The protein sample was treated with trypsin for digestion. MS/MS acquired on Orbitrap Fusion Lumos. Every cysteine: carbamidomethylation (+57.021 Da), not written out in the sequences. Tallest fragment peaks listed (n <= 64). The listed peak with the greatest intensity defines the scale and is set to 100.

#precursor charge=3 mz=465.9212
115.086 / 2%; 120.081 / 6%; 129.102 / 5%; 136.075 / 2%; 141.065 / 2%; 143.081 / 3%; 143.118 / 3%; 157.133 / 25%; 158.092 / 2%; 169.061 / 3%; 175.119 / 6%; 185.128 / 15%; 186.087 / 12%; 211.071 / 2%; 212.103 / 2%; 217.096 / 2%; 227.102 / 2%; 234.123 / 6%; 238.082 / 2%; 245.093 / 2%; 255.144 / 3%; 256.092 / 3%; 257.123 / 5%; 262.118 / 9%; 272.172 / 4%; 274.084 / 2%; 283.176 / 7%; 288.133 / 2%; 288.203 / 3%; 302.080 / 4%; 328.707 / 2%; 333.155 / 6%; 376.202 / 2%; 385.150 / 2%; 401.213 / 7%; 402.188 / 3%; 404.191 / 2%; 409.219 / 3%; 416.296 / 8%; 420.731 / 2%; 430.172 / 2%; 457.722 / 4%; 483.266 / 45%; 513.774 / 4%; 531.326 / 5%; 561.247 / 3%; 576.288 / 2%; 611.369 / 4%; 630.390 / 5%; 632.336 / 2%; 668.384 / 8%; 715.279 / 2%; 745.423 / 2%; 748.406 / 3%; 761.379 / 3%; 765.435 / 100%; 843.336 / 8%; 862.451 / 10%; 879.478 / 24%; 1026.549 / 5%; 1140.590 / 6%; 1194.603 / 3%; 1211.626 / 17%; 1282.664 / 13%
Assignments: 765.435 -> y7, 483.266 -> y4, 157.133 -> a2, 879.478 -> y8, 1211.626 -> y11, 185.128 -> b2, 1282.664 -> y12, 186.087 -> int(AN), 862.451 -> y8-NH3, 262.118 -> int(NF), 668.384 -> y6, 283.176 -> int(PGK), 234.123 -> int(NF-CO), 333.155 -> int(ANF), 120.081 -> imm F, 1140.590 -> y10, 175.119 -> y1, 1026.549 -> y9, 257.123 -> int(AAN), 513.774 -> y9^2+, 272.172 -> y2, 255.144 -> y2-NH3, 748.406 -> y7-NH3, 143.081 -> int(AA), 1194.603 -> y11-NH3, 212.103 -> int(NP), 115.086 -> int(AA-CO), 404.191 -> int(AANF), 158.092 -> y1-NH3
Match: LAANFNPGKPNPR - confident
Formula: C62H98N20O17
Precursor neutral mass: 1394.742 Da